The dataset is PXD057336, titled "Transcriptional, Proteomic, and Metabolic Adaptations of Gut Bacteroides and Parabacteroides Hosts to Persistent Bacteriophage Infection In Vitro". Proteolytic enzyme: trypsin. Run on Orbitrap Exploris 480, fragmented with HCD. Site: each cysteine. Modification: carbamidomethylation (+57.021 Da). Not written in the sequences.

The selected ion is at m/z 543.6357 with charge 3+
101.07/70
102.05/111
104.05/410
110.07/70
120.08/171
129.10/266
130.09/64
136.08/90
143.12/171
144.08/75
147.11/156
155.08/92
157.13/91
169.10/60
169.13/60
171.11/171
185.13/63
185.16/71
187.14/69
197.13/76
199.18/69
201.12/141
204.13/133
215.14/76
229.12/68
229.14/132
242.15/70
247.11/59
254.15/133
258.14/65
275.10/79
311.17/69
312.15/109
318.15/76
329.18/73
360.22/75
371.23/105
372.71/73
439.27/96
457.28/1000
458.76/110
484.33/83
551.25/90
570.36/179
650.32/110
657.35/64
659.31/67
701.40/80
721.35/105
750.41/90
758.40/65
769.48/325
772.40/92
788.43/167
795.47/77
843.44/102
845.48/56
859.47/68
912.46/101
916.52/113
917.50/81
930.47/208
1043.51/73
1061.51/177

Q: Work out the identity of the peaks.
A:
ion	m/z
y1	147.11
y4	551.25
y5	650.32
y6	721.35
y14^2	758.40
b2	215.14
b4	371.23
b8	795.47
y1-H2O	129.10
y1-NH3	130.09
b2-H2O	197.13
b3-H2O	254.15
a2	187.14
Imm-Q	101.07
Imm-E	102.05
Imm-M	104.05

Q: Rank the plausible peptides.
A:
- ITGVIPVDLAVEQM(ox)K [99%]
Probably co-isolated: MGNLKDLASMIPGVGK, 3+, precursor 544.29. Ions: y2 204.13, y4 360.22, y5 457.28, y6 570.36, b6 659.31, y7 701.40, b7 772.40, y8 788.43, b8 843.44, y9 859.47, b9 930.47, b10 1061.51